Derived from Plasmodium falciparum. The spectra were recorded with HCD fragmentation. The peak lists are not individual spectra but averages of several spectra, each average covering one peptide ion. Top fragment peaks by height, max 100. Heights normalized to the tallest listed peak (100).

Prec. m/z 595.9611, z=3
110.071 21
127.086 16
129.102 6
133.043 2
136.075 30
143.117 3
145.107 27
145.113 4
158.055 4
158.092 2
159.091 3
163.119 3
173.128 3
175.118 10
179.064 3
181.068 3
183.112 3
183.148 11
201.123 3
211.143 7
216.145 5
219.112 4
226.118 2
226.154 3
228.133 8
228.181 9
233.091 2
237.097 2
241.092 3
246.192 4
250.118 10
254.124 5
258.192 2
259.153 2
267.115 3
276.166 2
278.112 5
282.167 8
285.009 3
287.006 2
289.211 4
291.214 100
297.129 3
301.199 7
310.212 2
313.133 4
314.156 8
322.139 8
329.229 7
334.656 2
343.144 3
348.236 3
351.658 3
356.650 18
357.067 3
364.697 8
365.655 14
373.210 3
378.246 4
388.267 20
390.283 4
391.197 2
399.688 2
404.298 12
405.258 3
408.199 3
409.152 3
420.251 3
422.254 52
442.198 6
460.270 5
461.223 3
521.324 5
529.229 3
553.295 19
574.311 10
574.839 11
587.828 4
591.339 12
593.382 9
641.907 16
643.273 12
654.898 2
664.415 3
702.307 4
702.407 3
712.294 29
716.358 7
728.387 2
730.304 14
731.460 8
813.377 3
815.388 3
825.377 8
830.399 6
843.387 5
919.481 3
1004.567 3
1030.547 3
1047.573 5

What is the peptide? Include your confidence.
{"(itraq4)-HC(cam)SNSIINYMMK(itraq4)": 0.99}

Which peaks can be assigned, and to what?
y1 +K(itraq4) = 291.214, y2 +M = 422.254, y3 +M = 553.295, y4 +Y = 716.358, y5 +N = 830.399, b1 +(itraq4)-H = 282.167, b2 +C(cam) = 442.198, b3 +S = 529.229, b4 +N = 643.273, b4^2+ = 322.139, b5 +S = 730.304, b5^2+ = 365.655, b6 +I = 843.387, y5-17 = 813.377, b4-18^2+ = 313.133, b5-18 = 712.294, b5-18^2+ = 356.650, b6-18 = 825.377, a5 = 702.307, a6 = 815.388, internal SI-28 = 173.128, internal SI-18 = 183.112, internal SI = 201.123, internal IN = 228.133, internal NY-28 = 250.118, internal NY = 278.112, internal INY = 391.197, internal NYM = 409.152, imm. H = 110.071, imm. C(cam) = 133.043, imm. Y = 136.075, whole tag = 145.107

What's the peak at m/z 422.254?
The peak at m/z 422.254 is assigned to y2, which represents the last 2 residues (MK), charge 1+.

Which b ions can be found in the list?
b1, b2, b3, b4, b5 and b6.

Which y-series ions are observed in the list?
y1, y2, y3, y4 and y5.